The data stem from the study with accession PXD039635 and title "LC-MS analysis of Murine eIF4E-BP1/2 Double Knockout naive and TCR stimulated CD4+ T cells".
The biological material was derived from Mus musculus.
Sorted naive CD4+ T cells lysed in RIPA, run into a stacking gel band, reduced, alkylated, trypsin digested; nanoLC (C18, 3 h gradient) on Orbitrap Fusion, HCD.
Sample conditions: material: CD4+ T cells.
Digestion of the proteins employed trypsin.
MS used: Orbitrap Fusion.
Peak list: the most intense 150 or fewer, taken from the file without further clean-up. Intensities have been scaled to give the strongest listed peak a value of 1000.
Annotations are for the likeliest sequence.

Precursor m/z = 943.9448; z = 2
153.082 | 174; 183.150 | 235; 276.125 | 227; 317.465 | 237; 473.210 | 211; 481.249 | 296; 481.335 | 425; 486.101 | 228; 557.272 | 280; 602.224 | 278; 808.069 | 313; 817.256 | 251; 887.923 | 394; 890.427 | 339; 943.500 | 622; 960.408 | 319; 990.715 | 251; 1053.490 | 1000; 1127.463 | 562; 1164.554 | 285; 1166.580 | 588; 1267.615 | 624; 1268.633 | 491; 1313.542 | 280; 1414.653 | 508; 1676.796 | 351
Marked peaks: y7 890.43 | y8 +Y 1053.49 | y9 +L 1166.58 | y10 +T 1267.62 | b4 473.21 | a2 183.15
Possible identities:
#1 IPTC(+58.01)FTLYQDEITER 90%
Mods: carboxymethylation on C4; Elemental formula: C83H127N19O29S; Calculated monoisotopic mass: 1885.8768 Da; Error: -0.9 ppm; Intensity explained: 31%; Backbone bonds with an ion: 5 of 14; Protein match: Autophagy protein 5 (Atg5, Q99J83); Residues: 16-30; Measured neutral mass: 1885.875 Da; Residues whose order the peaks leave open: I1-C4, Q9-R15